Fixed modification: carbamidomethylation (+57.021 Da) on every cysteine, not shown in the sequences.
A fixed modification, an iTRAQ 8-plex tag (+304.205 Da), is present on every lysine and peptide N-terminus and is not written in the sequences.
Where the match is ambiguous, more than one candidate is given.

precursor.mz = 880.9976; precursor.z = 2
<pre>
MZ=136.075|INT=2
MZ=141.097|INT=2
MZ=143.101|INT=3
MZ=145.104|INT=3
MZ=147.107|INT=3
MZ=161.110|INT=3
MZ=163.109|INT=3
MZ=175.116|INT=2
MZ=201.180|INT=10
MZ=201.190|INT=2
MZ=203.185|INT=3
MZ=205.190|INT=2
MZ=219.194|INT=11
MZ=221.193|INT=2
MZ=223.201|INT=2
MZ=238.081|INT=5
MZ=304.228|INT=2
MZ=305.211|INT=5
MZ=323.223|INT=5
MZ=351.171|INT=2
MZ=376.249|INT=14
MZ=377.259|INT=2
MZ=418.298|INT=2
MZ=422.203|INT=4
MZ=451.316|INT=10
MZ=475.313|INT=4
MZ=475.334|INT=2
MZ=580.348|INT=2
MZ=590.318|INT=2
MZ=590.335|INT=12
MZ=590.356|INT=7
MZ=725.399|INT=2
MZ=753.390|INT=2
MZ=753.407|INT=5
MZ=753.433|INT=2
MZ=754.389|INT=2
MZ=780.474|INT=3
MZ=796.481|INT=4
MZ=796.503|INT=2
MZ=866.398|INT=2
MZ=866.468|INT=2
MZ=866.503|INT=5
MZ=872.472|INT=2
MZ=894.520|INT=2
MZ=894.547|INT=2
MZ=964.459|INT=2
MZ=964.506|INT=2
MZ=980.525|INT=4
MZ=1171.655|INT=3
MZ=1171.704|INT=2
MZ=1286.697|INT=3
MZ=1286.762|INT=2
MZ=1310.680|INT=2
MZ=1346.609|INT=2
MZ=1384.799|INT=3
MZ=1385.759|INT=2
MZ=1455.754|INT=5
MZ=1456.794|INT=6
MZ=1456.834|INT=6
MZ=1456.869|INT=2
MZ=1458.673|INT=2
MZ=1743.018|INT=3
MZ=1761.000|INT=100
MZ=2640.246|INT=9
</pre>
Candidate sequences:
1) AVDYLN[+0.9840]SLEK | medium
Explained peaks: 376.25 b(1), 590.34 b(3), 451.32 y(1), 305.21 tag ion, 753.41 b(4), 866.50 b(5), 475.31 b(2), 1171.66 y(7), 780.47 y(4), 1286.70 y(8), 1385.76 y(9), 136.08 immonium Y, 872.47 precursor-17^2, 964.51 b(6)-17, 1310.68 b(9)

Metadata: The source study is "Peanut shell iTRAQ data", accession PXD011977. The analysed material came from Arachis hypogaea. Sample conditions: run type: fraction series; material: shell; extract: high-pH reversed-phase peptide fraction; itraq channels: mixed treatment conditions. The protease here was trypsin. The mass spectrometer was TripleTOF 5600.